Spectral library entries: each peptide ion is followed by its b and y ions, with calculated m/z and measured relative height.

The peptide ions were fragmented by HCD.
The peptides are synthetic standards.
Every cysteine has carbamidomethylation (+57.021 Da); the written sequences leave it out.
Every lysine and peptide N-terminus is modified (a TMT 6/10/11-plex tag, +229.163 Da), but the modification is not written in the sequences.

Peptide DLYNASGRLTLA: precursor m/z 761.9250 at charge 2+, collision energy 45
mass:203.139, ab:8, assignment:y2;
mass:345.197, ab:100, assignment:b1;
mass:458.281, ab:44, assignment:b2;
mass:553.793, ab:11, assignment:b8++;
mass:573.372, ab:3, assignment:y5;
mass:610.335, ab:2, assignment:b9++;
mass:621.345, ab:30, assignment:b3;
mass:630.393, ab:6, assignment:y6;
mass:717.425, ab:8, assignment:y7;
mass:735.387, ab:38, assignment:b4;
mass:788.462, ab:7, assignment:y8;
mass:806.425, ab:20, assignment:b5;
mass:893.457, ab:7, assignment:b6;
mass:902.505, ab:7, assignment:y9;
mass:950.478, ab:7, assignment:b7;
mass:1065.569, ab:8, assignment:y10;
mass:1178.653, ab:19, assignment:y11

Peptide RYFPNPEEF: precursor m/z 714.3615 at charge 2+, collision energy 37
mass:166.086, ab:26, assignment:y1;
mass:295.129, ab:4, assignment:y2;
mass:386.271, ab:19, assignment:b1;
mass:397.232, ab:19, assignment:b4++;
mass:424.171, ab:2, assignment:y3;
mass:454.253, ab:79, assignment:b5++;
mass:502.779, ab:41, assignment:b6++;
mass:521.224, ab:22, assignment:y4;
mass:549.335, ab:11, assignment:b2;
mass:567.301, ab:75, assignment:b7++;
mass:631.822, ab:31, assignment:b8++;
mass:696.403, ab:28, assignment:b3;
mass:732.320, ab:5, assignment:y6;
mass:793.456, ab:10, assignment:b4;
mass:907.499, ab:100, assignment:b5;
mass:1133.594, ab:13, assignment:b7;
mass:1262.637, ab:2, assignment:b8

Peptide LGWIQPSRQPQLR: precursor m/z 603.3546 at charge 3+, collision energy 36
mass:175.119, ab:79, assignment:y1;
mass:288.203, ab:5, assignment:y2;
mass:343.254, ab:30, assignment:b1;
mass:399.241, ab:4, assignment:y6++;
mass:400.276, ab:16, assignment:b2;
mass:491.283, ab:8, assignment:y8++;
mass:513.314, ab:39, assignment:y4;
mass:555.312, ab:2, assignment:y9++;
mass:584.345, ab:27, assignment:b8++;
mass:586.355, ab:100, assignment:b3;
mass:611.854, ab:8, assignment:y10++;
mass:641.373, ab:20, assignment:y5;
mass:648.375, ab:11, assignment:b9++;
mass:696.901, ab:5, assignment:b10++;
mass:699.439, ab:58, assignment:b4;
mass:704.894, ab:6, assignment:y11++;
mass:733.405, ab:38, assignment:y12++;
mass:760.930, ab:38, assignment:b11++;
mass:817.472, ab:26, assignment:b12++;
mass:981.559, ab:6, assignment:y8

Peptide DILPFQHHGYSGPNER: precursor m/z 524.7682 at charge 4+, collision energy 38
mass:175.119, ab:14, assignment:y1;
mass:258.132, ab:6, assignment:y4++;
mass:286.643, ab:1, assignment:y5++;
mass:304.162, ab:2, assignment:y2;
mass:330.159, ab:2, assignment:y6++;
mass:345.197, ab:52, assignment:b1;
mass:418.204, ab:6, assignment:y3;
mass:458.281, ab:100, assignment:b2;
mass:508.731, ab:15, assignment:y9++;
mass:509.236, ab:11, assignment:y13+++;
mass:515.257, ab:10, assignment:y4;
mass:540.806, ab:1, assignment:b7++;
mass:571.365, ab:43, assignment:b3;
mass:572.279, ab:11, assignment:y5;
mass:577.260, ab:9, assignment:y10++;
mass:609.335, ab:1, assignment:b8++;
mass:637.846, ab:5, assignment:b9++;
mass:641.290, ab:3, assignment:y11++;
mass:659.311, ab:14, assignment:y6;
mass:714.824, ab:7, assignment:y12++;
mass:763.350, ab:15, assignment:y13++;
mass:815.486, ab:1, assignment:b5;
mass:822.374, ab:5, assignment:y7;
mass:879.396, ab:26, assignment:y8;
mass:943.545, ab:2, assignment:b6;
mass:1016.454, ab:18, assignment:y9;
mass:1153.513, ab:4, assignment:y10

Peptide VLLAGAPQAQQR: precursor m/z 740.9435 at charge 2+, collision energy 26
mass:175.119, ab:21, assignment:y1;
mass:303.178, ab:3, assignment:y2;
mass:329.239, ab:100, assignment:b1;
mass:431.236, ab:4, assignment:y3;
mass:442.323, ab:78, assignment:b2;
mass:502.273, ab:3, assignment:y4;
mass:555.407, ab:79, assignment:b3;
mass:626.444, ab:60, assignment:b4;
mass:683.465, ab:21, assignment:b5;
mass:727.385, ab:62, assignment:y6;
mass:754.502, ab:83, assignment:b6;
mass:798.422, ab:11, assignment:y7;
mass:855.443, ab:78, assignment:y8;
mass:926.480, ab:82, assignment:y9;
mass:979.614, ab:8, assignment:b8;
mass:1039.564, ab:63, assignment:y10;
mass:1050.651, ab:10, assignment:b9;
mass:1152.648, ab:88, assignment:y11;
mass:1178.709, ab:9, assignment:b10;
mass:1306.768, ab:11, assignment:b11

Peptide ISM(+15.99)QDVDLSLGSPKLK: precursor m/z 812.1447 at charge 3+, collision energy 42
mass:343.254, ab:87, assignment:b1;
mass:376.276, ab:100, assignment:y1;
mass:430.286, ab:51, assignment:b2;
mass:472.339, ab:69, assignment:y4++;
mass:489.360, ab:36, assignment:y2;
mass:515.855, ab:20, assignment:y5++;
mass:544.366, ab:27, assignment:y6++;
mass:577.322, ab:10, assignment:b3;
mass:600.908, ab:16, assignment:y7++;
mass:644.424, ab:16, assignment:y8++;
mass:700.966, ab:27, assignment:y9++;
mass:705.380, ab:6, assignment:b4;
mass:758.479, ab:7, assignment:y10++;
mass:808.013, ab:8, assignment:y11++;
mass:820.407, ab:18, assignment:b5;
mass:943.670, ab:43, assignment:y4;
mass:1030.703, ab:9, assignment:y5;
mass:1034.503, ab:12, assignment:b7;
mass:1087.724, ab:23, assignment:y6;
mass:1200.808, ab:8, assignment:y7;
mass:1287.840, ab:9, assignment:y8;
mass:1400.924, ab:5, assignment:y9;
mass:1515.951, ab:4, assignment:y10

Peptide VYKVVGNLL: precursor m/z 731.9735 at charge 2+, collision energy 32
mass:245.186, ab:4, assignment:y2;
mass:329.239, ab:21, assignment:b1;
mass:474.818, ab:26, assignment:b4++;
mass:492.302, ab:6, assignment:b2;
mass:515.319, ab:2, assignment:y5;
mass:524.352, ab:58, assignment:b5++;
mass:552.863, ab:16, assignment:b6++;
mass:609.884, ab:100, assignment:b7++;
mass:666.426, ab:88, assignment:b8++;
mass:849.560, ab:5, assignment:b3;
mass:948.628, ab:5, assignment:b4;
mass:971.645, ab:4, assignment:y7;
mass:1047.697, ab:5, assignment:b5;
mass:1134.708, ab:12, assignment:y8;
mass:1218.761, ab:3, assignment:b7

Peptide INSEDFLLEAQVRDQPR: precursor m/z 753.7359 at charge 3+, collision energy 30
mass:175.119, ab:17, assignment:y1;
mass:272.172, ab:17, assignment:y2;
mass:336.183, ab:1, assignment:y5++;
mass:343.254, ab:18, assignment:b1;
mass:385.717, ab:1, assignment:y6++;
mass:400.230, ab:96, assignment:y3;
mass:449.746, ab:2, assignment:y7++;
mass:457.297, ab:7, assignment:b2;
mass:485.265, ab:49, assignment:y8++;
mass:515.257, ab:9, assignment:y4;
mass:544.329, ab:4, assignment:b3;
mass:549.786, ab:2, assignment:y9++;
mass:606.328, ab:3, assignment:y10++;
mass:662.870, ab:2, assignment:y11++;
mass:671.358, ab:1, assignment:y5;
mass:673.372, ab:7, assignment:b4;
mass:736.404, ab:49, assignment:y12++;
mass:770.427, ab:1, assignment:y6;
mass:788.399, ab:62, assignment:b5;
mass:793.918, ab:8, assignment:y13++;
mass:858.439, ab:3, assignment:y14++;
mass:872.975, ab:6, assignment:b13++;
mass:898.485, ab:1, assignment:y7;
mass:901.955, ab:7, assignment:y15++;
mass:930.489, ab:100, assignment:b14++;
mass:935.467, ab:41, assignment:b6;
mass:958.977, ab:26, assignment:y16++;
mass:969.522, ab:3, assignment:y8;
mass:994.518, ab:16, assignment:b15++;
mass:1043.044, ab:11, assignment:b16++;
mass:1048.551, ab:33, assignment:b7;
mass:1098.565, ab:2, assignment:y9;
mass:1161.635, ab:10, assignment:b8;
mass:1211.649, ab:1, assignment:y10;
mass:1290.678, ab:13, assignment:b9;
mass:1361.715, ab:3, assignment:b10

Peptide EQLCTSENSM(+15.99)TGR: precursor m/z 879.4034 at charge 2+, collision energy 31
mass:175.119, ab:35, assignment:y1;
mass:232.140, ab:37, assignment:y2;
mass:333.188, ab:16, assignment:y3;
mass:341.153, ab:43, assignment:y6++;
mass:359.213, ab:96, assignment:b1;
mass:487.271, ab:100, assignment:b2;
mass:567.255, ab:11, assignment:y5;
mass:600.355, ab:81, assignment:b3;
mass:681.298, ab:48, assignment:y6;
mass:760.386, ab:75, assignment:b4;
mass:861.434, ab:75, assignment:b5;
mass:897.373, ab:33, assignment:y8;
mass:948.466, ab:34, assignment:b6;
mass:998.421, ab:39, assignment:y9;
mass:1077.508, ab:86, assignment:b7;
mass:1158.451, ab:55, assignment:y10;
mass:1191.551, ab:55, assignment:b8;
mass:1271.536, ab:41, assignment:y11;
mass:1278.583, ab:36, assignment:b9;
mass:1399.594, ab:58, assignment:y12;
mass:1425.619, ab:12, assignment:b10;
mass:1526.666, ab:8, assignment:b11